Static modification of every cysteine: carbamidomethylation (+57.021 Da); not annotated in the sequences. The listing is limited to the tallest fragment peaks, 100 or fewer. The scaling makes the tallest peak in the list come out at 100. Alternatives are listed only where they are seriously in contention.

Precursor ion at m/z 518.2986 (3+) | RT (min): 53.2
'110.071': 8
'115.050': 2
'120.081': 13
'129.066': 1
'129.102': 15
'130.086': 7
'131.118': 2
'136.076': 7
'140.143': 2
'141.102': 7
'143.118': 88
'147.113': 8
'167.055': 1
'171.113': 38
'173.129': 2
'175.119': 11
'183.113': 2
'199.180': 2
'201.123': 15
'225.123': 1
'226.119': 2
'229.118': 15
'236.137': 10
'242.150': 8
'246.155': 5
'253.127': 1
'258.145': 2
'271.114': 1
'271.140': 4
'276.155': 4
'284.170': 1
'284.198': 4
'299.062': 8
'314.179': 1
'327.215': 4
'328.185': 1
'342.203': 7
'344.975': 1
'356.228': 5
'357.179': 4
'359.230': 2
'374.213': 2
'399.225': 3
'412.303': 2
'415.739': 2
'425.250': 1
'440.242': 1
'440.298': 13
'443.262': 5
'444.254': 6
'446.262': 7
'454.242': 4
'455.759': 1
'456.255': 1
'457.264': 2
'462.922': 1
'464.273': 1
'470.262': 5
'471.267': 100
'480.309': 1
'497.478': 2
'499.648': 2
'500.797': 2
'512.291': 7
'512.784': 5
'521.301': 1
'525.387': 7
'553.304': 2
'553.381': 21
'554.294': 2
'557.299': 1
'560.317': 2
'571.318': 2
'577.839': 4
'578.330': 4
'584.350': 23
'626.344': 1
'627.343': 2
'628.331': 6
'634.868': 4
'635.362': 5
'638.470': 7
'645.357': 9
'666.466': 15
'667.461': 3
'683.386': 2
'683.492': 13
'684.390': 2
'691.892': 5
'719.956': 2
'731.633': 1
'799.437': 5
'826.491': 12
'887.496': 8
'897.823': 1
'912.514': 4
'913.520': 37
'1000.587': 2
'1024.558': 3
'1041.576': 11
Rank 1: AVLDLQSK(+114.04)LPQAR
Confidence: confident, 99%
Modified residues: a diglycine remnant of ubiquitin on K8; Molecular formula: C67H117N21O21; Calculated monoisotopic mass: 1551.8733 Da; Error: +0.4 ppm; Backbone bonds with an ion: 11 of 12; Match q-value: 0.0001; Source protein: Protein strawberry notch homolog 2 (Sbno2, Q7TNB8); Position in protein: 398-410; Species: Mus musculus
Fragment assignments:
a2: 143.118
b2: 171.113
y1: 175.119
internal LD-CO: 201.123
internal PQ: 226.119
internal LD: 229.118
y4 2+: 236.137
internal LQ: 242.150
y2: 246.155
y5-NH3 2+: 284.170
b3: 284.198
internal VLD: 328.185
internal LDL: 342.203
internal K(+114.04)L: 356.228
internal DLQ: 357.179
y3: 374.213
b4: 399.225
internal SK(+114.04)L-H2O: 425.250
internal SK(+114.04)L: 443.262
y4-NH3: 454.242
y7 2+: 457.264
internal LDLQ: 470.262
y4: 471.267
precursor-H2O 3+: 512.291
y8-NH3 2+: 512.784
y8 2+: 521.301
internal LQSK(+114.04): 571.318
y9 2+: 577.839
y5: 584.350
y10-H2O 2+: 626.344
b11-H2O 2+: 645.357
y11-NH3 2+: 683.386
y11 2+: 691.892
y6: 826.491
y7: 913.520
y8-NH3: 1024.558
y8: 1041.576

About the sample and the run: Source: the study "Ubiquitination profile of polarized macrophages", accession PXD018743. Species of origin: Mus musculus. Recorded for this sample: material: macrophages; treatment: lipopolysaccharide; extract: K-ε-GG ubiquitin remnant peptide enrichment. Peptides were produced with trypsin as the protease. Fragmentation was carried out by HCD, with Q Exactive as the instrument.